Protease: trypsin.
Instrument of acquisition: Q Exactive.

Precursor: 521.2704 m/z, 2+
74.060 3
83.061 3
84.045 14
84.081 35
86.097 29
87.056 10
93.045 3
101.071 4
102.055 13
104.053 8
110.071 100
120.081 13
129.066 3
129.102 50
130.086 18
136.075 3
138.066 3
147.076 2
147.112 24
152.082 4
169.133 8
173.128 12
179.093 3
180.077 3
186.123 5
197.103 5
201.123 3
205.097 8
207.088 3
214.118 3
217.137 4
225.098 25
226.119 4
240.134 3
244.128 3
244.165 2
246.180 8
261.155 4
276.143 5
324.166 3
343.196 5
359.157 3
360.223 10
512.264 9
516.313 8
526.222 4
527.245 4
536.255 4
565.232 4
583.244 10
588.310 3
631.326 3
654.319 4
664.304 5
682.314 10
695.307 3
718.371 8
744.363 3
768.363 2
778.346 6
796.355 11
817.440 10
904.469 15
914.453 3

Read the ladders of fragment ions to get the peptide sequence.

The neutral mass calculated from the precursor m/z 521.2704 and charge 2+ is 1040.526 Da.

Take water plus a proton (19.018) as the start and read the y series from the C-terminus:
y1 147.112: +128.094 = K
y2 246.180: +99.068 = V
y3 360.223: +114.043 = N
y? 516.313: +156.090 = tentatively R, or G + V, order unknown
y? 718.371: +202.058 = tentatively A + M, or D + S, order unknown
y? 817.440: +99.069 = V
y? 904.469: +87.029 = S
From the final y ion to the full peptide (MH+): 137.06 = H

b ladder (N-terminus first), start = proton (1.007):
b2 225.098: +224.091 = tentatively H + S, order unknown
b3 324.166: +99.068 = V
b5 526.222: +202.056 = tentatively D + S, order unknown
b6 583.244: +57.022 = G
b7 682.314: +99.070 = V
b8 796.355: +114.041 = N
Mass difference, last b ion to MH+ minus H2O: 227.17 = tentatively K + V, order unknown

Result: HSV[202.056]GVNVK, incomplete where a mass is shown.

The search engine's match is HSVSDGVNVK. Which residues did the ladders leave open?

202.056 Da is SD, whose residues add up to 202.059.
The whole peptide comes to 1040.525 Da, against 1040.526 measured.

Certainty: 99%
Ions assigned: y1 (147.11); y2 (246.18); y3 (360.22); y5 (516.31); y7 (718.37); y8 (817.44); y9 (904.47); b2 (225.10); b3 (324.17); b5 (526.22); b6 (583.24); b7 (682.31); b8 (796.36); y1-H2O (129.10); y1-NH3 (130.09); y3-NH3 (343.20); b2-H2O (207.09); b6-H2O (565.23); b7-H2O (664.30); b8-H2O (778.35); a2 (197.10); a7 (654.32); a8 (768.36); p-H2O²⁺ (512.26); VN-CO internal (186.12); VN internal (214.12); VSDG internal (359.16); imm. K-NH3 (84.08); imm. N (87.06); imm. H (110.07)